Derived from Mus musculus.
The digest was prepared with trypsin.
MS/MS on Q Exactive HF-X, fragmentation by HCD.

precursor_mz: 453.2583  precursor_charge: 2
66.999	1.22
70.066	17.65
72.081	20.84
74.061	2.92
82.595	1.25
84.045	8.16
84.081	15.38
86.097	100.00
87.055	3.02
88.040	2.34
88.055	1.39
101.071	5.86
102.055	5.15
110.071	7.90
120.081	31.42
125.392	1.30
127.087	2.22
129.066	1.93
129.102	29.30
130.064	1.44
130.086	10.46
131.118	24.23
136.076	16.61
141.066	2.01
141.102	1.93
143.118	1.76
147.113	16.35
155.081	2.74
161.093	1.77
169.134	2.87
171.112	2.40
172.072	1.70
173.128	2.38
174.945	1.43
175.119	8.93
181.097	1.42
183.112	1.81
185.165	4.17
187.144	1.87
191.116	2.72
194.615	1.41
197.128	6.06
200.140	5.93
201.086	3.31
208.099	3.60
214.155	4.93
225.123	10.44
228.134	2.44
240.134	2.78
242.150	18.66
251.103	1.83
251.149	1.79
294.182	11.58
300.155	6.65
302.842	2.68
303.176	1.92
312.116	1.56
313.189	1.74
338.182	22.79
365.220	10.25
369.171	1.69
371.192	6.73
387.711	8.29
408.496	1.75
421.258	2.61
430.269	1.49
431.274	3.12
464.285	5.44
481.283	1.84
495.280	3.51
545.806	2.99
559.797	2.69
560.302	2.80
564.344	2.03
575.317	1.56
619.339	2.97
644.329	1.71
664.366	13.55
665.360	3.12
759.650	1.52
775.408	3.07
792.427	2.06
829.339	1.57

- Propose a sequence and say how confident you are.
  - LQAEVAFK: 0.99

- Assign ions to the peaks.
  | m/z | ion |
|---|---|
| 72.081 | Imm-V |
| 84.045 | Imm-E-H2O |
| 84.081 | Imm-K-NH3 |
| 86.097 | Imm-L/I |
| 101.071 | Imm-Q |
| 102.055 | Imm-E |
| 120.081 | Imm-F |
| 129.102 | y1-H2O |
| 130.086 | y1-NH3 |
| 143.118 | VA-CO internal |
| 147.113 | y1 |
| 171.112 | VA internal |
| 201.086 | AE internal |
| 214.155 | a2 |
| 225.123 | b2-NH3 |
| 242.150 | b2 |
| 294.182 | y2 |
| 300.155 | AEV internal |
| 313.189 | b3 |
| 365.220 | y3 |
| 371.192 | AEVA internal |
| 387.711 | y7-H2O^2 |
| 464.285 | y4 |
| 575.317 | y5-H2O |
| 664.366 | y6 |
| 775.408 | y7-NH3 |
| 792.427 | y7 |

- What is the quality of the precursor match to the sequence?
  Theory gives m/z 453.2582; the error is then +0.3 ppm.

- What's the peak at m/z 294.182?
  That's y2 at m/z 294.182, in other words the last 2 residues (FK), charge 1+.

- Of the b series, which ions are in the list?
  b2 and b3.